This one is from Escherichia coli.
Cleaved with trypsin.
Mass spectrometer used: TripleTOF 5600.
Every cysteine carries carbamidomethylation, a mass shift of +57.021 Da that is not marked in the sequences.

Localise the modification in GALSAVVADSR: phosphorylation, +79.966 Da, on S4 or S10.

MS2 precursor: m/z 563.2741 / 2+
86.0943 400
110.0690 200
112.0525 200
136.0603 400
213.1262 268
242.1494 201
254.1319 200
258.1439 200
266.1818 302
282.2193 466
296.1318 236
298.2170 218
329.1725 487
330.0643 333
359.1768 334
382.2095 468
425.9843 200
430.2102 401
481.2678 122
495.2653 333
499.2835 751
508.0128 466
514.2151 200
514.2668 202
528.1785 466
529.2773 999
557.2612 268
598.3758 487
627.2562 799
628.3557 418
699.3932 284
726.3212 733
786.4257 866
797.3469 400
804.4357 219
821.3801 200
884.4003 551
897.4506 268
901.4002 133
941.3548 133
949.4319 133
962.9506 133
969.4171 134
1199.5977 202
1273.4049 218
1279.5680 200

S10 is the site: GALSAVVADS[Phospho]R. Compatible with b6+ at 499.2835, y5+ at 627.2562 and y6+ at 726.3212: S10. Not compatible: S4.

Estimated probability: 99%
What each peak is: immonium L/I = 86.0943 | b3+ = 242.1494 | internal-SAV = 258.1439 | b5-H2O+ = 382.2095 | y4-H3PO4+ = 430.2102 | b6-H2O+ = 481.2678 | b6+ = 499.2835 | y4+ = 528.1785 | y5-H3PO4+ = 529.2773 | y5+ = 627.2562 | y6+ = 726.3212 | y8-H3PO4+ = 786.4257 | y7+ = 797.3469 | y8+ = 884.4003